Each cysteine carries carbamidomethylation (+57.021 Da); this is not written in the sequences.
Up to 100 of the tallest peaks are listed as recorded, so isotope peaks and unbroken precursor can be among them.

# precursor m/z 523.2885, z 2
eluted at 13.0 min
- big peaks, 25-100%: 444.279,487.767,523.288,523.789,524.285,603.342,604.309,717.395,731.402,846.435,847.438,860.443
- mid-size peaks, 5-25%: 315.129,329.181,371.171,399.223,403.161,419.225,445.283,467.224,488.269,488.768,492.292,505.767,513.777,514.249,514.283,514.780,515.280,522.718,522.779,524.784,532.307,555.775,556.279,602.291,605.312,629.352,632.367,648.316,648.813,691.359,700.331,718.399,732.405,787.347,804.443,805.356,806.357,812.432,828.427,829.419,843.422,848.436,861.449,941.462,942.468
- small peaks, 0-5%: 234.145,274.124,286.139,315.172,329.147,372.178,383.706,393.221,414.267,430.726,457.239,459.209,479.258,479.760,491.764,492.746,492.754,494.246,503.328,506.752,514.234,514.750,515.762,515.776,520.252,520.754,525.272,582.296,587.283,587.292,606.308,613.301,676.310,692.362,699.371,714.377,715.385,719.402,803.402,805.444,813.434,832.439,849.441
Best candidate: AKEICPISK, probability 0.99
Theoretical neutral mass: 1044.5638 Da; Mass error: -1.3 ppm; Intensity explained: 58%; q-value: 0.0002
Ions assigned:
ion	m/z
precursor²⁺	523.288
y7	846.435
precursor²⁺ 13C	523.789
y7 13C	847.438
y5	604.309
y6	717.395
y4	444.279
y8²⁺	487.767
y8²⁺ 13C	488.269
y6 13C	718.399
y5 13C	605.312
y7 13C2	848.436
b7	812.432
precursor-H2O²⁺	514.283
b3	329.181
precursor-H2O²⁺ 13C	514.780
y4 13C	445.283
y7-H2O	828.427
precursor-H2O²⁺ 13C2	515.280
internal EIC	403.161
b5	602.291
internal ICP	371.171
y7-NH3	829.419
y8²⁺ 13C2	488.768
y6 13C2	719.402
y2	234.145
y5-NH3	587.283
y7 13C3	849.441
y6-H2O	699.371
y8-NH3²⁺	479.258
internal ICP 13C	372.178
b7 13C	813.434
Probably co-isolated: NAEQAISNAK [z=2] - b3 315.129, y4 419.225, y5 532.307, y6 603.342, y7 731.402, y8 860.443

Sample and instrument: Origin (species): Flavobacterium sp. F52. Digested with trypsin. Source instrument: Orbitrap Fusion.